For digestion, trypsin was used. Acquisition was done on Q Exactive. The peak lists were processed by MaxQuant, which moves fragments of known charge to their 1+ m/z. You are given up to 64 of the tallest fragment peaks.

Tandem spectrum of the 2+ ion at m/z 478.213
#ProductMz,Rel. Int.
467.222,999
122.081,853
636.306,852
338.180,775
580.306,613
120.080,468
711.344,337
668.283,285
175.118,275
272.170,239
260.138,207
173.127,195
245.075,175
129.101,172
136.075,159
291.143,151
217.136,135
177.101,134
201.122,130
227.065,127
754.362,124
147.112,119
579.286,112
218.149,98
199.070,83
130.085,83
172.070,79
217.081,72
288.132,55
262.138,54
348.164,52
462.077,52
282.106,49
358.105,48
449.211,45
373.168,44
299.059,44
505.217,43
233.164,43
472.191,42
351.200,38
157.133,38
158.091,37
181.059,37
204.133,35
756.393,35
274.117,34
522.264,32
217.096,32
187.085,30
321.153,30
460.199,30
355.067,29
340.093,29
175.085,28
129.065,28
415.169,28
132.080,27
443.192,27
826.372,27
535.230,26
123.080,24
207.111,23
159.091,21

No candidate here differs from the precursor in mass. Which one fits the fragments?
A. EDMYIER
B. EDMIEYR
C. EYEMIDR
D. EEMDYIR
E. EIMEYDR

EDMIEYR, option B. How many b and y ions does each candidate match? 5 for A, 7 for B, 2 for C, 2 for D and 2 for E.

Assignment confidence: confident, 99%
Assigned peaks: [(467.222, "y3"), (338.180, "y2"), (580.306, "y4"), (711.344, "y5"), (175.118, "y1"), (245.075, "b2"), (136.075, "Imm-Y"), (227.065, "b2-H2O"), (217.081, "a2"), (358.105, "b3-H2O"), (449.211, "y3-H2O"), (158.091, "y1-NH3"), (321.153, "y2-NH3"), (826.372, "y6")]